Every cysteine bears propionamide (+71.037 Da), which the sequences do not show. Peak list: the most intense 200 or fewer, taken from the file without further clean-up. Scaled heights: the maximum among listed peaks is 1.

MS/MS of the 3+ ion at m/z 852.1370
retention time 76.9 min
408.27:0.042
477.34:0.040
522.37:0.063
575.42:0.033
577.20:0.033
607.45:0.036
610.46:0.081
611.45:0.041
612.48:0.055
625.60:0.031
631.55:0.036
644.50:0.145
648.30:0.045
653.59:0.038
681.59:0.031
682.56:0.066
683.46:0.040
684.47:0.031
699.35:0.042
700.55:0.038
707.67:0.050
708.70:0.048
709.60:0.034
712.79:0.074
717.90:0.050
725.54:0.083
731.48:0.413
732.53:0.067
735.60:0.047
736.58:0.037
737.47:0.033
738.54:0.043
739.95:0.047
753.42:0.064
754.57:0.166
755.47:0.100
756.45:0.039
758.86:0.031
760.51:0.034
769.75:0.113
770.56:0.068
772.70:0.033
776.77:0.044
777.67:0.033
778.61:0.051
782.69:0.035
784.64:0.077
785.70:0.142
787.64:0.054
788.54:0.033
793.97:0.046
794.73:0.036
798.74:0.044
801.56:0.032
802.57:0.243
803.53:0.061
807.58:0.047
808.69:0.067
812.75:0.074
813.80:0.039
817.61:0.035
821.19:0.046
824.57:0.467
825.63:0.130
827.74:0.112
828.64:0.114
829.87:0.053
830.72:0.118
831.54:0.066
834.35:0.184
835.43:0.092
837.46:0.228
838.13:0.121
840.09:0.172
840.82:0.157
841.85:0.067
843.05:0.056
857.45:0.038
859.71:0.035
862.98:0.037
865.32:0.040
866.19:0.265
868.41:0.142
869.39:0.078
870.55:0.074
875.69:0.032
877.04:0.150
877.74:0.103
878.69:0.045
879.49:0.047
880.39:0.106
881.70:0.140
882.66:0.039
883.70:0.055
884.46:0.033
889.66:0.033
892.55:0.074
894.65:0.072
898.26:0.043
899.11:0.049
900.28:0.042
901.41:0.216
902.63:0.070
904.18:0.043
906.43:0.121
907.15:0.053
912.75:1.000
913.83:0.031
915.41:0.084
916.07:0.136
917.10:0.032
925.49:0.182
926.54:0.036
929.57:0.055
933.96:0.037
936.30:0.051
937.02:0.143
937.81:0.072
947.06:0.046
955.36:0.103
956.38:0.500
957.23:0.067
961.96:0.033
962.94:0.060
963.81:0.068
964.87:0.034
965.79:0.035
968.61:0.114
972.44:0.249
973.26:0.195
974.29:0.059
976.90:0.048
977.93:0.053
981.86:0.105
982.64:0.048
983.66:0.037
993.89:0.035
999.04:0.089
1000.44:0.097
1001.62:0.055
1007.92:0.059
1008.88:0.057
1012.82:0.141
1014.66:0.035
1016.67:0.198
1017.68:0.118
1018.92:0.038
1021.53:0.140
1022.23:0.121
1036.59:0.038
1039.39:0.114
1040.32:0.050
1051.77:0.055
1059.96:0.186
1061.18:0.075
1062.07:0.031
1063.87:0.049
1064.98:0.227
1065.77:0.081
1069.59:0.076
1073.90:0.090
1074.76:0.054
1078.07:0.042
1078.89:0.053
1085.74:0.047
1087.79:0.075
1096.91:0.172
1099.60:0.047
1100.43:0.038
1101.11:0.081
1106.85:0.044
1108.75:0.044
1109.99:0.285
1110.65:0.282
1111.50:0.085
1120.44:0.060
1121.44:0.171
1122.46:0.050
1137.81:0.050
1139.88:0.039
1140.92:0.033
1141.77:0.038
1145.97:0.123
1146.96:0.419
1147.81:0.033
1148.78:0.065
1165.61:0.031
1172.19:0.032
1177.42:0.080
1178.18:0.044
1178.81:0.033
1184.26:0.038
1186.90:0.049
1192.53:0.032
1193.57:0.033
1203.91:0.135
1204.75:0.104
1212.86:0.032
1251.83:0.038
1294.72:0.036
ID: AVNDIVLVGSTSIVDGLVASPLASEK
Confidence in the match: 90%
Runners-up: n/a
PTMs: none; Formula: C112H192N28O39; Monoisotopic mass: 2553.3901 Da; Precursor error: -0.4 ppm; Intensity explained: 29%; Bond coverage: 12 of 25; Protein's organism: Clostridioides difficile
Annotation: 644.50 = y6, 731.48 = y7 +S, 802.57 = y8 +A, 901.41 = y9 +V, 1014.66 = y10 +L, 837.46 = y17^2+, 866.19 = y18^2+ +G, 972.44 = y20^2+ +LV, 1021.53 = y21^2+ +V, 612.48 = b6, 725.54 = b7 +L, 824.57 = b8 +V, 881.70 = b9 +G, 968.61 = b10 +S, 827.74 = b17^2+, 877.04 = b18^2+ +V, 912.75 = b19^2+ +A, 956.38 = b20^2+ +S, 1096.91 = b23^2+ +PLA, 732.53 = y7 isotope, 803.53 = y8 isotope, 825.63 = b8 isotope, 882.66 = b9 isotope

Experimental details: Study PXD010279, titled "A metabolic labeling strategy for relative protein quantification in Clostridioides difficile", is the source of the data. Sample: Clostridioides difficile 630. Sample conditions: strain: 630Δerm; material: cells; extract: cytosolic protein fraction; medium: brain heart infusion (BHI) complex medium; time: late exponential phase; internal standard: 15N-labelled cells grown on 15N-CDCM. The peptides result from digestion with trypsin. Precursors were fragmented using CID; instrument: LTQ Orbitrap Velos. Fragment m/z values are accurate only to about 0.5.